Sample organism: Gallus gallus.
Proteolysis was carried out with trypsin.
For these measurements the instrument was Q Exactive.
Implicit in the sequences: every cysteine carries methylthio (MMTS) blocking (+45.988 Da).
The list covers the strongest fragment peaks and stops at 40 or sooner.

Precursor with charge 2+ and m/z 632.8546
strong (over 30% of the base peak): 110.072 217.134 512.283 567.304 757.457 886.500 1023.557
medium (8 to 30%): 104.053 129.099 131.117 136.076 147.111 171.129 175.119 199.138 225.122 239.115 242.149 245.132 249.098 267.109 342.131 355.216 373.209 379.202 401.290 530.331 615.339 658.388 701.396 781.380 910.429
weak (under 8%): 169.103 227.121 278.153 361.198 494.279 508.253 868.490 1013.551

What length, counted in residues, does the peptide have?
Residues: 10.

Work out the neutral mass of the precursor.
1263.695 Da, found by subtracting 1.00728 from the m/z and multiplying the difference by 2.

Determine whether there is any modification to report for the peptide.
No, none.

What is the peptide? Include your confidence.
LQHEVQELIR
Match confidence: 0.99
Lower-ranked matches: nothing close

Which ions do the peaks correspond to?
512.283 = y8²⁺; 1023.557 = y8; 886.500 = y7; 110.072 = imm H; 757.457 = y6; 567.304 = y9-H2O²⁺; 175.119 = y1; 658.388 = y5; 242.149 = b2; 267.109 = internal HE; 249.098 = internal HE-H2O; 225.122 = b2-NH3; 239.115 = internal HE-CO; 401.290 = y3; 530.331 = y4; 361.198 = b3-H2O; 508.253 = b4; 868.490 = y7-H2O

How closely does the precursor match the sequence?
The error is +0.9 ppm relative to the theoretical m/z of 632.8540.

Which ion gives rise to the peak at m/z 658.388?
The peak at m/z 658.388 is y5: the last 5 residues (QELIR), charge 1+.